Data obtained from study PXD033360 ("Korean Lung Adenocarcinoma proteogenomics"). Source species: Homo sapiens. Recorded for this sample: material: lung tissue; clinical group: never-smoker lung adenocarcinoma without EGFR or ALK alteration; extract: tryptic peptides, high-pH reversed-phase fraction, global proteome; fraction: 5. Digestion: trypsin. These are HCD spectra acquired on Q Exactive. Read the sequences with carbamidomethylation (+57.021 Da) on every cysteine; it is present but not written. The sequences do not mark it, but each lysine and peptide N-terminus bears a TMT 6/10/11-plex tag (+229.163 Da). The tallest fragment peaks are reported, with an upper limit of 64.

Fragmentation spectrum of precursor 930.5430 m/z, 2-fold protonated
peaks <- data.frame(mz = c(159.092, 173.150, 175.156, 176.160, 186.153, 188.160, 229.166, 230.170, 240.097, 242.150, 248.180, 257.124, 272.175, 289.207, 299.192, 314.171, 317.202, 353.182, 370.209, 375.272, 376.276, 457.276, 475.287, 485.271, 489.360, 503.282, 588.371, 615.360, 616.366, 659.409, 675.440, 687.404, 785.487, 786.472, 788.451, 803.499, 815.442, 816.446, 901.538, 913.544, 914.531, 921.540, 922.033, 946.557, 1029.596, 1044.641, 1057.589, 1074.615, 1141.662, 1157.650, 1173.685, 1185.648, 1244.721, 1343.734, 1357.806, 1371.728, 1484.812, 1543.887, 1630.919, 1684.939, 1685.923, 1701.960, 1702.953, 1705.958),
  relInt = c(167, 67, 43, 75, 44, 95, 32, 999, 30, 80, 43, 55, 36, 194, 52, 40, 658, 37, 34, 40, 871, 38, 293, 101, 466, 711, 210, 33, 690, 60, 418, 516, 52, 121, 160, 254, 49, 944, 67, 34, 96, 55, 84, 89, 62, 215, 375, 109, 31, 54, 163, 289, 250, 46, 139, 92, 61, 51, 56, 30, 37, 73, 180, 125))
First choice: SWLAELQQWLK
Probability correct: 99%
Competing matches: none in contention
Modifications: only the fixed ones; Chemical formula: C83[13C]8H140N18[15N]2O21; Calculated monoisotopic mass: 1859.0711 Da; Explained intensity: 87%; Bond coverage: 9 of 10; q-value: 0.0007; Protein: Monocyte differentiation antigen CD14 (CD14, P08571); Residues: 159-169; Protein's organism: Homo sapiens; Neutral mass: 1859.071 Da; Order taken from the database: L6-Q7
Peak labels: 159.092: imm(W) | 230.170: intact tag | 242.150: internal LQ | 257.124: internal QQ | 289.207: a1 | 314.171: internal LAE | 317.202: b1 | 370.209: internal LQQ | 376.276: y1 | 475.287: a2 | 485.271: b2-H2O | 489.360: y2 | 503.282: b2 | 588.371: a3 | 616.366: b3 | 659.409: a4 | 675.440: y3 | 687.404: b4 | 785.487: y4-H2O | 786.472: y4-NH3 | 788.451: a5 | 803.499: y4 | 816.446: b5 | 914.531: y5-NH3 | 921.540: prec-H2O^2 | 922.033: prec-NH3^2 | 1029.596: a7 | 1044.641: y6 | 1057.589: b7 | 1157.650: a8 | 1173.685: y7 | 1185.648: b8 | 1244.721: y8 | 1343.734: a9 | 1357.806: y9 | 1371.728: b9 | 1484.812: b10 | 1543.887: y10